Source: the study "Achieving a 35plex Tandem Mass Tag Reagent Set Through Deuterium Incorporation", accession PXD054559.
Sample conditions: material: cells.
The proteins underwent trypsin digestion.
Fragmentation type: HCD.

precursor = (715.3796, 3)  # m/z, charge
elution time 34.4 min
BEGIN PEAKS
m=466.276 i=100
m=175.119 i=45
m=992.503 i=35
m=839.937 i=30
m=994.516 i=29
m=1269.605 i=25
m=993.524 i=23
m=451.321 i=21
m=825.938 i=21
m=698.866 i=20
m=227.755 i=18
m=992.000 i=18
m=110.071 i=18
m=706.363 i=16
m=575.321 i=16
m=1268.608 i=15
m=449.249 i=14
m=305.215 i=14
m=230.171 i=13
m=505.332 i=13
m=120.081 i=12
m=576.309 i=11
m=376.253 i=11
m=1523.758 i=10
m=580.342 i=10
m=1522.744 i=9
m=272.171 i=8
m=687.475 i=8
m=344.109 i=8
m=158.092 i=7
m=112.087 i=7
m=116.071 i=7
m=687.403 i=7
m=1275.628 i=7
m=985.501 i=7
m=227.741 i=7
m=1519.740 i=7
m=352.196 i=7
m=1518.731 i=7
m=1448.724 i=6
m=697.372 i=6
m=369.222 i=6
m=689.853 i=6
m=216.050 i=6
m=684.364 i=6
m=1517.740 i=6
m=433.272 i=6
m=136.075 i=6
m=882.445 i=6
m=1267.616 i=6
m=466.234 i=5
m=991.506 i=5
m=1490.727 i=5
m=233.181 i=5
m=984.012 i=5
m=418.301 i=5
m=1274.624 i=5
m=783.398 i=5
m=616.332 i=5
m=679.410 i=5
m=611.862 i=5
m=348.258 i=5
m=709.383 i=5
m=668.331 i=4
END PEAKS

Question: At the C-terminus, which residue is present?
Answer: Arginine, R.

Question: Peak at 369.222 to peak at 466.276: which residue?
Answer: A residue mass of 97.053, that of proline (P), matches the observed gap of 97.054.

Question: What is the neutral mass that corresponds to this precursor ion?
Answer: The calculation (m/z − 1.00728) × 3 returns 2143.117 Da.

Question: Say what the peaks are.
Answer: y4 at 466.276, y1 at 175.119, b14(2+) at 839.937, y9 at 993.524, y10(2+) at 575.321, y4-17 at 449.249, tag ion at 305.215, F immonium at 120.081, b9(2+) at 576.309, b1 at 376.253, b3 at 580.342, y2 at 272.171, y1-17 at 158.092, R-17 immonium at 112.087, y3-17 at 352.196, y14-17 at 1448.724, y3 at 369.222, y13(2+) at 689.853, b2 at 433.272, y7 at 783.398, b4 at 679.410, a1 at 348.258, parent-18(3+) at 709.383

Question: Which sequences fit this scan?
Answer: [+304.2071]-AGFVSGGDRPLTSEPPPR
ID confidence: probable, 90%
Other possibilities: none